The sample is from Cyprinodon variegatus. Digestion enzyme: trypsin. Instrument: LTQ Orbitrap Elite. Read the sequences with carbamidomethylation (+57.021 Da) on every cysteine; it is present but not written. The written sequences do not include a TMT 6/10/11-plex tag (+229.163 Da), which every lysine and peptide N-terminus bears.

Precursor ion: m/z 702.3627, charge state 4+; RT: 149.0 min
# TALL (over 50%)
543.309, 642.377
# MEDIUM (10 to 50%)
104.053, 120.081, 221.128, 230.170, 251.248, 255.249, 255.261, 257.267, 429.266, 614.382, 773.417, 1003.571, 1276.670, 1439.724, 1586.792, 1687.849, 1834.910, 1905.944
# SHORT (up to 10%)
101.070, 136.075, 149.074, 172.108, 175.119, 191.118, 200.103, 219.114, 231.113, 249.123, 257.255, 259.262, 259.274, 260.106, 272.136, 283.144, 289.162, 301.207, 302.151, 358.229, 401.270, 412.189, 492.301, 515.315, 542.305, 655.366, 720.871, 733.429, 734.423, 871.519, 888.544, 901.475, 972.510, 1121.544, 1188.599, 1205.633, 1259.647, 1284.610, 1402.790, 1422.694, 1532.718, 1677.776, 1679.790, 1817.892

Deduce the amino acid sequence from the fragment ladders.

The neutral mass is 2805.422 Da for the 4+ precursor at m/z 702.3627.

y series, reading in from the C-terminus, initial value water plus a proton (19.018):
y1 175.119: +156.101 = R
y2 289.162: +114.043 = N
y? 888.544: +599.382 = unidentified residues
y? 1003.571: +115.027 = D
y? 1205.633: +202.062 = a gap (could be A + M, or D + S, in either order)
y? 1276.670: +71.037 = A
y? 1439.724: +163.054 = Y
y? 1586.792: +147.068 = F
y? 1687.849: +101.057 = T
y? 1834.910: +147.061 = F
y? 1905.944: +71.034 = A
Difference between MH+ and the last y ion: 900.48 = unidentified residues

b ions, from the N-terminus, starting at a proton (1.007):
b1 301.207: +300.200 = A with the terminal +229.16
b2 358.229: +57.022 = G
b3 429.266: +71.037 = A
b4 543.309: +114.043 = N
b5 642.377: +99.068 = V
b6 773.417: +131.040 = M
b7 901.475: +128.058 = Q
b8 972.510: +71.035 = A

Together the steps give AGANVMQAFTFYA[202.062]D[599.382]NR, with each open stretch written as its mass.

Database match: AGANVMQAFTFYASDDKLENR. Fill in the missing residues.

202.062: SD, 202.059 by calculation
599.382: K[+229.1629]LE, 599.385 by calculation
Peptide mass: 2805.416 Da (calculated).

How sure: 0.99
Marked peaks: imm Q 101.07, imm M 104.05, imm F 120.08, imm Y 136.08, int(QA-CO) 172.11, y1 175.12, int(AF-CO) 191.12, int(QA) 200.10, int(AF) 219.11, int(FT-CO) 221.13, cleaved tag 230.17, int(FT-H2O) 231.11, int(FT) 249.12, int(MQ) 260.11, y2-NH3 272.14, y2 289.16, b1 301.21, b2 358.23, a3 401.27, int(TFY) 412.19, b3 429.27, a4 515.32, b4 543.31, a5 614.38, b5 642.38, b6 773.42, y5-NH3 871.52, y5 888.54, b7 901.48, b8 972.51, y6 1003.57, y8-NH3 1188.60, y8 1205.63, b19²⁺ 1259.65, y9 1276.67, y10-NH3 1422.69, y10 1439.72, y11 1586.79, y12 1687.85, y13-NH3 1817.89, y13 1834.91, y14 1905.94